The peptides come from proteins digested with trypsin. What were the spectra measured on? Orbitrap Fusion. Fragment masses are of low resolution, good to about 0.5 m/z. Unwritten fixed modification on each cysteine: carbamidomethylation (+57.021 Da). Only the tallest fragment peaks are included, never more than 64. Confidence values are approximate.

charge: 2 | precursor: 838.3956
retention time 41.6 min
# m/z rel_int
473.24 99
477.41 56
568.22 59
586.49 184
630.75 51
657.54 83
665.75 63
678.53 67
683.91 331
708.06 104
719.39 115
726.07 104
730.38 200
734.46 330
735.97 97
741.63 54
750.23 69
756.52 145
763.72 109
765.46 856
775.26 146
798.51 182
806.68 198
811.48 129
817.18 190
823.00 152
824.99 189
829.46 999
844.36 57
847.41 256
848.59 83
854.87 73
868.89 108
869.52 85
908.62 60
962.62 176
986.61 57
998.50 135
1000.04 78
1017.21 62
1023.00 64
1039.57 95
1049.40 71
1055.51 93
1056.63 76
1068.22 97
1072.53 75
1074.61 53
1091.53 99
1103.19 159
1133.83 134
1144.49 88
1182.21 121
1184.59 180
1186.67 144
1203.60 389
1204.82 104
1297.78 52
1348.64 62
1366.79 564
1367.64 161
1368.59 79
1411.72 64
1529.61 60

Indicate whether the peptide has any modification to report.
No, nothing to report.

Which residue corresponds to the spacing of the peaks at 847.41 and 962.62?
The peaks are 115.21 apart, matching aspartate (D) with residue mass 115.03.

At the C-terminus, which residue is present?
Alanine, symbol A.

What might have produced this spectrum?
EQFSELLDQIYYGA
Certainty: very high, 99%

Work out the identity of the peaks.
y4 at 473.24, y5-H2O at 568.22, y5 at 586.49, b6 at 734.46, y7-H2O at 811.48, b7 at 847.41, b7 isotope at 848.59, b8 at 962.62, y9 at 1055.51, y9 isotope at 1056.63, b9-H2O at 1072.53, y10 at 1184.59, b10-NH3 at 1186.67, b10 at 1203.60, b11-H2O at 1348.64, b11 at 1366.79, b11 isotope at 1367.64

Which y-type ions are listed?
y4, y5, y9 and y10.